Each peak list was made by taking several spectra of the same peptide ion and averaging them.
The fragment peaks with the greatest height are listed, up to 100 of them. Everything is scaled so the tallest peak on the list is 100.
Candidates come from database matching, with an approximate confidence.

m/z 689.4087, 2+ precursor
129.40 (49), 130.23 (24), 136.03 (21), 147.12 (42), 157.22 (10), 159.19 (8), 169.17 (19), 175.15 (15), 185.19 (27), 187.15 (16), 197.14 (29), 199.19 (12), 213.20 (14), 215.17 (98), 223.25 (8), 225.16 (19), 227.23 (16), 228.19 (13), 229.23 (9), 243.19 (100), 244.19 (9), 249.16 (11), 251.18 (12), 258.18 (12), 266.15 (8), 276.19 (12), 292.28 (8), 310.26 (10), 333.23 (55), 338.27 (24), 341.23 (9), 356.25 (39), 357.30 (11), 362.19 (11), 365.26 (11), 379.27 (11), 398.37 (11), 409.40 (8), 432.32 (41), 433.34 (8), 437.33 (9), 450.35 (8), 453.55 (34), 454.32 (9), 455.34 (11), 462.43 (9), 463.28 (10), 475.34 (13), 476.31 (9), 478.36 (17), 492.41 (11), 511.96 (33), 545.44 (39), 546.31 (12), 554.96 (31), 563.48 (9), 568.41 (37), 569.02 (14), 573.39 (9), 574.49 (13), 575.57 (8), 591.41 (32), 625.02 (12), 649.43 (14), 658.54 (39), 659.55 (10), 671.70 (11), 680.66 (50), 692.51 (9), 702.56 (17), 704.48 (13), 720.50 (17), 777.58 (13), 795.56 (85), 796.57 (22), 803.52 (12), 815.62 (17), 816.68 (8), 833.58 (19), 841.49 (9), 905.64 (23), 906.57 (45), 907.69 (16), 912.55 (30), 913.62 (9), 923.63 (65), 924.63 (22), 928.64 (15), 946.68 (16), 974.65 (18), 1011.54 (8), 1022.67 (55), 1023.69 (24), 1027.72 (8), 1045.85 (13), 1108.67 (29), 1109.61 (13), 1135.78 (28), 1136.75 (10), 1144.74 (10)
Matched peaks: y1 +K at 147.12, y2 +E at 276.19, y3 +G at 333.23, y4 +V at 432.32, y5 +L at 545.44, y6 +L at 658.54, y7 +H at 795.56, y7++ at 398.37, y8 +Q at 923.63, y8++ at 462.43, y9 +V at 1022.67, y9++ at 511.96, y10 +L at 1135.78, y10++ at 568.41, y11++ +L at 625.02, b2 +EL at 243.19, b3 +L at 356.25, b4 +V at 455.34, b6 +QH at 720.50, b7 +L at 833.58, b8 +L at 946.68, y2-H2O at 258.18, y7-H2O at 777.58, b2-H2O at 225.16, b3-H2O at 338.27, b4-H2O at 437.33, b6-H2O at 702.56, b7-H2O at 815.62, b8-H2O at 928.64, b9-H2O at 1027.72, a2 at 215.17, parent-H2O++ at 680.66, b3 isotope at 357.30, y4 isotope at 433.34, y5 isotope at 546.31, y6 isotope at 659.55, y7 isotope at 796.57, b7-H2O isotope at 816.68, y8 isotope at 924.63, y9 isotope at 1023.69, y10 isotope at 1136.75
Peptide: ELLVQHLLVGEK (99%)
PTMs: none
Molecular formula: C63H108N16O18

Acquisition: Organism of origin: Zea mays. Peptides were fragmented with HCD. MS2 resolution: low (0.5 m/z tolerance).